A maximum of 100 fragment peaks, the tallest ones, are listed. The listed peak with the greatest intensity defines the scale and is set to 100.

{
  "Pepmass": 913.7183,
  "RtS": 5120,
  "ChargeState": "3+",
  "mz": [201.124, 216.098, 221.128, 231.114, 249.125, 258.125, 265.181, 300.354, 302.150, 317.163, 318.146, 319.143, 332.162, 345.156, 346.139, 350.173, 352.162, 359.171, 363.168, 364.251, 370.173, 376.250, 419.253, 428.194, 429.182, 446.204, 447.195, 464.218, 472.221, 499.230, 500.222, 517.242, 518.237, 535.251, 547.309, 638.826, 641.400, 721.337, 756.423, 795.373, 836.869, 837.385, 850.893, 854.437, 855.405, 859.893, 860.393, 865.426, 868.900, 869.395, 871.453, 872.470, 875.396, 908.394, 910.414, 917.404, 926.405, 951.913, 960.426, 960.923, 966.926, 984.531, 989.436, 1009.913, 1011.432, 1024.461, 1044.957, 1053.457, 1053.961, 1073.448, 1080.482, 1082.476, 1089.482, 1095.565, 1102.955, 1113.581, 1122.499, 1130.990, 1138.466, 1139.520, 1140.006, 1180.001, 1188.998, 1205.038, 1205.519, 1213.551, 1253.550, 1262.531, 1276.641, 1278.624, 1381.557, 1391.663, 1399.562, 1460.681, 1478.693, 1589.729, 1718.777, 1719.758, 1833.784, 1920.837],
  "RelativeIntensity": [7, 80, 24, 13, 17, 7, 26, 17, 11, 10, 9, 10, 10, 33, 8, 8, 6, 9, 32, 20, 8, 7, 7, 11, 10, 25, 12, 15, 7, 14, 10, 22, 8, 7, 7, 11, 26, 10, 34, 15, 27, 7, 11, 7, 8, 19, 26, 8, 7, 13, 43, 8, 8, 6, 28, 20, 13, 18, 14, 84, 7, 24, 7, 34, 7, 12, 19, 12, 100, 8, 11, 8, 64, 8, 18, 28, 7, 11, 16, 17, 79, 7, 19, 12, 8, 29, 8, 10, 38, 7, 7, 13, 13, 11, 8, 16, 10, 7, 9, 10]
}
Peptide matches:
- NTFTAWSDEES[Phospho]DYEIDDR[Label:13C(6)]DVNK[Label:2H(4)] - fairly confident, 95%
- NTFTAWS[Phospho]DEESDYEIDDR[Label:13C(6)]DVNK[Label:2H(4)] - doubtful, 5%
Positional isomers that this scan does not fully resolve.
Mods: phosphorylation on S11, a heavy SILAC label on R18 and a SILAC label on K22
Formula: C106[13C]6H158[2H]4N29O49P
Precursor error: +2.4 ppm
Matched intensity: 69%
Bonds covered: 14 of 21
Protein match: La-related protein 1 (LARP1, Q6PKG0)
Location: 621-642
Neutral mass: 2738.133 Da
Order not fixed by the main ion series: N1-T2, S7-S11, R18-D19, N21-K22
Fragment assignments (top candidate): b2 (216.10), internal TF-28 (221.13), internal TF-18 (231.11), internal TF (249.13), internal AW (258.13), y2 (265.18), internal TFT-18 (332.16), b3-18 (345.16), b3-17 (346.14), internal TFT (350.17), internal TAW (359.17), b3 (363.17), y3 (364.25), b4-18 (446.20), b4-17 (447.20), b4 (464.22), b5-18 (517.24), b5 (535.25), y10^2 (638.83), y5 (641.40), b6 (721.34), y6 (756.42), y13-98^2 (795.37), y7-17 (854.44), y14-98^2 (859.89), y14-98^2 iso1 (860.39), y7 (871.45), y15-98^2 (917.40), y16-98^2 (960.92), y8 (984.53), y16^2 (1009.91), y17-98^2 (1053.96), y18-98^2 (1089.48), y9-18 (1095.57), y17^2 (1102.96), y9 (1113.58), y18^2 (1138.47), y19-98^2 (1140.01), y19-18^2 (1180.00), y19^2 (1189.00), y20-98^2 (1213.55), y20^2 (1262.53), y10 (1276.64), y11 (1391.66), y12-98 (1460.68), y13-98 (1589.73), y14-98 (1718.78), y15-98 (1833.78), y16-98 (1920.84)

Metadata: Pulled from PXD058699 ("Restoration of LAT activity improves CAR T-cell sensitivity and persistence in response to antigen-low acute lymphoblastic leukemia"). The sample was sourced from Homo sapiens. Recorded for this sample: strain: Jurkat (CD22BBz CAR clone) co-incubated with NALM6; material: cells; time: 15 min co-incubation; extract: phosphopeptides (TiO2 and Fe-NTA enrichment); fraction: high pH fraction 6. The digesting enzyme was trypsin. Data were collected with HCD fragmentation on Q Exactive HF-X.